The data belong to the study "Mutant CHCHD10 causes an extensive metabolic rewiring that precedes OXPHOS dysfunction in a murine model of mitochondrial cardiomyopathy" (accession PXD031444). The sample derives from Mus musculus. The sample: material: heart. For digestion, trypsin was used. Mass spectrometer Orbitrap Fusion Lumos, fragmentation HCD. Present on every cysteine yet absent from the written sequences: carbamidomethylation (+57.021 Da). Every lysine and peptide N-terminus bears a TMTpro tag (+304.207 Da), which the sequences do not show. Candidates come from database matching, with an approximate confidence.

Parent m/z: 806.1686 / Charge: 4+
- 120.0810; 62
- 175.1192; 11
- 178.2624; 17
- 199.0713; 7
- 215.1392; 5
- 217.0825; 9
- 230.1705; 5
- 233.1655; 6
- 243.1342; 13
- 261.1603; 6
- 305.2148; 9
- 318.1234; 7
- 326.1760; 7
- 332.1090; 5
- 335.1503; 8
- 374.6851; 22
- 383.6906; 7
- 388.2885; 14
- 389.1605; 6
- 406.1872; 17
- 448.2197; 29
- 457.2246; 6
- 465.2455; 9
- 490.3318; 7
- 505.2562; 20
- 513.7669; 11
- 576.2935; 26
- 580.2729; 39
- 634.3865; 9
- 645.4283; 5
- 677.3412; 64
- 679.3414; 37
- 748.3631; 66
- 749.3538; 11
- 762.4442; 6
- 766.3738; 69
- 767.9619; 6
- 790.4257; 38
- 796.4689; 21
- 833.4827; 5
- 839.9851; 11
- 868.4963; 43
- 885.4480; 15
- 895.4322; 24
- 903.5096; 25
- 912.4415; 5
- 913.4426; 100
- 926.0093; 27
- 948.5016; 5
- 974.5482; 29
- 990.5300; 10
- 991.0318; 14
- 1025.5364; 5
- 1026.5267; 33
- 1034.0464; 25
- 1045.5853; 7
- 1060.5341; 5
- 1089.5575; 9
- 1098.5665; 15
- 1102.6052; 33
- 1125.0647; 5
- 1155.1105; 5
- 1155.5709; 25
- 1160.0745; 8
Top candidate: CDVSFLESEDGSGKGAALITAVACR
Certainty: 0.99
Modifications: only the fixed ones; Monoisotopic mass: 3220.6353 Da; Share of listed intensity explained: 87%; Bonds covered: 24 of 24; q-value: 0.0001; Source protein: Hexokinase-2 (Hk2, O08528); Residues: 886-910; Protein's organism: Mus musculus; Measured neutral mass: 3220.645 Da; Order taken from the database: none
Ions assigned: 175.1192 (y1) | 335.1503 (y2) | 406.1872 (y3) | 505.2562 (y4) | 576.2935 (y5) | 677.3412 (y6) | 790.4257 (y7) | 903.5096 (y8) | 974.5482 (y9) | 1045.5853 (y10) | 1102.6052 (y11) | 767.9619 (y12^2) | 796.4689 (y13^2) | 839.9851 (y14^2) | 868.4963 (y15^2) | 926.0093 (y16^2) | 990.5300 (y17^2) | 1034.0464 (y18^2) | 1098.5665 (y19^2) | 1155.1105 (y20^2) | 465.2455 (b1) | 580.2729 (b2) | 679.3414 (b3) | 766.3738 (b4) | 913.4426 (b5) | 1026.5267 (b6) | 1155.5709 (b7) | 1060.5341 (b14^2) | 1160.0745 (b17^2) | 318.1234 (y2-NH3) | 389.1605 (y3-NH3) | 1025.5364 (y18-NH3^2) | 1089.5575 (y19-H2O^2) | 748.3631 (b4-H2O) | 895.4322 (b5-H2O) | 885.4480 (a5) | 199.0713 (int(ES-H2O)) | 215.1392 (int(IT)) | 217.0825 (int(ES)) | 233.1655 (int(FL-CO)) | 243.1342 (int(LE)) | 261.1603 (int(FL)) | 332.1090 (int(SED)) | 490.3318 (int(GK)) | 634.3865 (int(GSGK)) | 120.0810 (imm. F) | 305.2148 (whole tag) | 991.0318 (y17^2 iso1)